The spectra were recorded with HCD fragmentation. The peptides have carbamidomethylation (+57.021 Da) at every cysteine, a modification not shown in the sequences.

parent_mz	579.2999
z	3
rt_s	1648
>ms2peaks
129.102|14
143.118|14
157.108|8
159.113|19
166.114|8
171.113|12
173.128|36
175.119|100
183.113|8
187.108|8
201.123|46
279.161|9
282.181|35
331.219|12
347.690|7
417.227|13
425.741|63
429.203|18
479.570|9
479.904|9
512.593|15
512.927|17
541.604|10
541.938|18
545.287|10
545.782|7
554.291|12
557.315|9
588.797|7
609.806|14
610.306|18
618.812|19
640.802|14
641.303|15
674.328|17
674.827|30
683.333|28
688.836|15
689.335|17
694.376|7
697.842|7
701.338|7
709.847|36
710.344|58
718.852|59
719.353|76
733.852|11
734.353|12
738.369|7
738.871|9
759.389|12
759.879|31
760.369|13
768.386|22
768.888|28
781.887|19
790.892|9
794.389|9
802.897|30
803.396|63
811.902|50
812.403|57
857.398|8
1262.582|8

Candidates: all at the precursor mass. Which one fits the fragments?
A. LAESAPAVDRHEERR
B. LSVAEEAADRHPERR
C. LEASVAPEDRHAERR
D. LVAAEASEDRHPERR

B fits best.

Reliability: 99%
Annotation:
  143.118 VA-CO internal
  157.108 y1-H2O+
  159.113 SV-CO internal
  166.114 y2++
  171.113 VA internal
  173.128 a2+
  175.119 y1+
  183.113 b2-H2O+
  187.108 SV internal
  201.123 b2+
  279.161 y4++
  282.181 b3-H2O+
  331.219 y2+
  347.690 y5++
  417.227 y6-NH3++
  425.741 y6++
  479.570 y12+++
  479.904 y12+++ isotope
  512.593 y13+++
  512.927 y13+++ isotope
  541.604 y14+++
  541.938 y14+++ isotope
  545.287 y9-H2O++
  545.782 y9-NH3++
  554.291 y9++
  557.315 y4+
  609.806 y10-H2O++
  610.306 y10-H2O++ isotope
  618.812 y10++
  674.328 y11-H2O++
  674.827 y11-NH3++
  683.333 y11++
  694.376 y5+
  709.847 y12-H2O++
  710.344 y12-NH3++
  718.852 y12++
  719.353 y12++ isotope
  759.879 y13-NH3++
  768.386 y13++
  768.888 y13++ isotope
  802.897 y14-H2O++
  803.396 y14-NH3++
  811.902 y14++
  812.403 y14++ isotope